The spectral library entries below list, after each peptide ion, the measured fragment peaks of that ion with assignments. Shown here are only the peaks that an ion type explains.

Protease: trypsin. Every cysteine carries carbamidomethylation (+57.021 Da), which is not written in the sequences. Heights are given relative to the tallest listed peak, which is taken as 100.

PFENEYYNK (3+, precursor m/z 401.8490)
84.045 16% "imm. E-H2O"
84.082 24% "imm. K-NH3"
87.056 3% "imm. N"
102.055 16% "imm. E"
120.081 16% "imm. F"
129.103 33% "y1-H2O"
130.086 18% "y1-NH3"
136.076 100% "imm. Y"
147.113 25% "y1"
217.135 19% "a2"
244.130 10% "y2-NH3"
245.129 13% "b2"
261.156 20% "y2"
278.113 3% "internal YN"
327.136 2% "internal YY"
374.172 9% "b3"
424.219 27% "y3"
488.214 8% "b4"
587.282 8% "y4"
600.231 2% "b5-NH3"
617.255 6% "b5"
Confidence: 99%

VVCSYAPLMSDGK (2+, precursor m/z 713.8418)
129.102 11% "y1-H2O"
130.087 4% "y1-NH3"
133.043 39% "imm. C(cam)"
136.076 19% "imm. Y"
147.113 14% "y1"
171.149 71% "a2"
199.144 30% "b2"
204.135 16% "y2"
220.074 6% "internal CS-CO"
235.107 12% "internal YA"
248.070 16% "internal CS"
260.106 6% "internal VC"
319.161 4% "y3"
334.106 3% "internal MSD"
359.175 16% "b3"
393.122 14% "internal CSY-H2O"
406.193 18% "y4"
411.132 24% "internal CSY"
482.170 12% "internal CSYA"
537.234 14% "y5"
747.371 100% "y7"
818.406 45% "y8"
981.473 25% "y9"
1068.497 38% "y10"
Confidence: 99%

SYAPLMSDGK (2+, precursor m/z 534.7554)
84.082 5% "imm. K-NH3"
86.097 9% "imm. L/I"
129.102 8% "y1-H2O"
130.087 4% "y1-NH3"
136.076 13% "imm. Y"
147.113 4% "y1"
175.072 2% "internal SD-CO"
183.149 7% "internal PL-CO"
203.066 1% "internal SD"
204.134 8% "y2"
211.145 4% "internal PL"
223.108 100% "a2"
251.103 33% "b2"
282.180 2% "internal APL"
322.140 5% "b3"
374.190 9% "y7^2"
406.193 9% "y4"
409.709 2% "y8^2"
537.235 12% "y5"
650.318 6% "y6"
747.371 28% "y7"
818.415 8% "y8"
Confidence: 99%

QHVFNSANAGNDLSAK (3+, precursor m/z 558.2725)
120.082 14% "imm. F"
129.103 52% "y1-H2O"
130.087 12% "y1-NH3"
147.113 29% "y1"
249.097 27% "b2-NH3"
305.182 35% "y3"
348.167 24% "b3-NH3"
418.262 19% "y4"
626.303 23% "b5"
696.312 25% "b6-NH3"
704.357 100% "y7"
713.341 29% "b6"
775.398 83% "y8"
889.439 89% "y9"
Confidence: 99%